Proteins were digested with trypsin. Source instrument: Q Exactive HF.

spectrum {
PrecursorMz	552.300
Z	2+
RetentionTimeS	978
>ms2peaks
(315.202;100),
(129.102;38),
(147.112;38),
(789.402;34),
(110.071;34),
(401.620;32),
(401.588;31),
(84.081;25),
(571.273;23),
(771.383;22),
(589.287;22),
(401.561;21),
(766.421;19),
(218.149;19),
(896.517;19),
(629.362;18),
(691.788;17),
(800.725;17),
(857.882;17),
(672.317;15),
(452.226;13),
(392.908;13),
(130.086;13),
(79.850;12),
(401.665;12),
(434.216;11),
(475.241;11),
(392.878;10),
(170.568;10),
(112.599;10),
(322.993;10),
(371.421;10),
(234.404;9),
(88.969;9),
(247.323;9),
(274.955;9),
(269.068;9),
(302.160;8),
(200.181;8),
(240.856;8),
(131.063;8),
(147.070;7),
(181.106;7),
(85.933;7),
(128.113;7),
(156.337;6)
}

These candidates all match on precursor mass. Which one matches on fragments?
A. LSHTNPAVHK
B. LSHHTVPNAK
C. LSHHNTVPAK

Result: C, LSHHNTVPAK. Looking at matched b and y ions, we get 2 for A, 5 for B and 8 for C.

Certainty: 0.99
Marked peaks: [(84.081, "immonium K-17"), (110.071, "immonium H"), (129.102, "y1-18"), (130.086, "y1-17"), (147.112, "y1"), (218.149, "y2"), (315.202, "y3"), (452.226, "int HNTV"), (475.241, "b4"), (571.273, "b5-18"), (589.287, "b5"), (629.362, "y6"), (672.317, "b6-18"), (766.421, "y7"), (771.383, "b7-18"), (789.402, "b7")]